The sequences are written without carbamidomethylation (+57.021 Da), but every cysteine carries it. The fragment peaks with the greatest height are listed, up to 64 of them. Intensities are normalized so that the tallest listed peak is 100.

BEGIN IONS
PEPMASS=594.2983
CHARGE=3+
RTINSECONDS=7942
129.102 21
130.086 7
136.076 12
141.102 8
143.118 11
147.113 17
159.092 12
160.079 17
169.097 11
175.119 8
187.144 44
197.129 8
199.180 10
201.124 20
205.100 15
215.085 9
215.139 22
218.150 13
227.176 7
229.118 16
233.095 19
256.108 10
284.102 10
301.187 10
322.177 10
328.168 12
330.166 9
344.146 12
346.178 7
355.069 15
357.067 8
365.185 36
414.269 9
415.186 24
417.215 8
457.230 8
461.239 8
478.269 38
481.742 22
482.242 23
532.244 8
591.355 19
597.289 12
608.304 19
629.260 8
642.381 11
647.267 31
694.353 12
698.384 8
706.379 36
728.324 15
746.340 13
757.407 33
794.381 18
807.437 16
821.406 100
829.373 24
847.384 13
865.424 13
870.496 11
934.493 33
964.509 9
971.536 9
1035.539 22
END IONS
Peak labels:
821.406	y7
187.144	int(TL-CO)
478.269	y4
706.379	y6
365.185	y3
934.493	y8
757.407	y7-CH4SO
647.267	b6
829.373	b8-H2O
215.139	int(TL)
1035.539	y9
129.102	y1-H2O
201.124	y2-NH3
233.095	b2
591.355	y5
147.113	y1
229.118	int(LD)
205.100	a2
728.324	b7-H2O
218.150	y2
746.340	b7
847.384	b8
328.168	b3-H2O
344.146	int(LDD)
642.381	y6-CH4SO
870.496	y8-CH4SO
301.187	y3-CH4SO
199.180	int(LI-CO)
414.269	y4-CH4SO
215.085	b2-H2O
330.166	int(TLD)
971.536	y9-CH4SO
532.244	b5
417.215	b4
629.260	b6-H2O
461.239	y4-NH3
197.129	int(TL-H2O)
457.230	int(LDDL)
346.178	b3
130.086	y1-NH3
227.176	int(LI)
Peptide: MTLADDVTLDDLIM(ox)AK (prob. 99%)
Intensity explained: 72%; Taxon: Homo sapiens; Order not shown by the fragments: M1-T2

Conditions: In terms of species, the sample is from Homo sapiens. Ion dissociation was performed by HCD.